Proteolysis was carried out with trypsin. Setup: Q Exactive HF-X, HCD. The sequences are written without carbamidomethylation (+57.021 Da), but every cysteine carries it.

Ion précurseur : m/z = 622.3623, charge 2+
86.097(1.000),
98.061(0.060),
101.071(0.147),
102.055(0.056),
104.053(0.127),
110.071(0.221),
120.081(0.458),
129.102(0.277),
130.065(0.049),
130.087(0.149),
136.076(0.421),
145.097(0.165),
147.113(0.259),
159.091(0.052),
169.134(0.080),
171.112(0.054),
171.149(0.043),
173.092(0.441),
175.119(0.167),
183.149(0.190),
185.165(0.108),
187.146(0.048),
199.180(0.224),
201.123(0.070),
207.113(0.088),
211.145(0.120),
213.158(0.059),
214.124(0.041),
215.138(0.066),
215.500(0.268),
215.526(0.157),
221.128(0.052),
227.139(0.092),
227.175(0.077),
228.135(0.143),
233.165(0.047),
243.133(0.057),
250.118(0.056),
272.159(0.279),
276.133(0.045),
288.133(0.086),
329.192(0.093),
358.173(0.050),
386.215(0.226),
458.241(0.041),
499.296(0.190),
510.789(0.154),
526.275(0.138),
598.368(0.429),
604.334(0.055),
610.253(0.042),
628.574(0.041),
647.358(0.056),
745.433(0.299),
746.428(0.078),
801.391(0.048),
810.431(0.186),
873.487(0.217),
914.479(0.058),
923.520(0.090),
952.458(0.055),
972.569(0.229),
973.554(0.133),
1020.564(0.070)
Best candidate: TAVVQFVLGPGR
Est. probability: 99%
PTMs: none | Precursor error: +1.3 ppm | Explained intensity: 50% | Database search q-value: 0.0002 | Precursor neutral mass: 1242.710 Da
Matched peaks: y1+ 175.119 | y3+ 329.192 | y4+ 386.215 | y6+ 598.368 | y8+ 873.487 | y9+ 972.569 | b2+ 173.092 | b3+ 272.159 | b5+ 499.296 | b7+ 745.433 | a2+ 145.097 | internal AV 171.112 | internal VL-CO 185.165 | internal VL 213.158 | internal VQ 228.135 | internal QF 276.133 | imm(L/I) 86.097 | imm(Q) 101.071 | imm(F) 120.081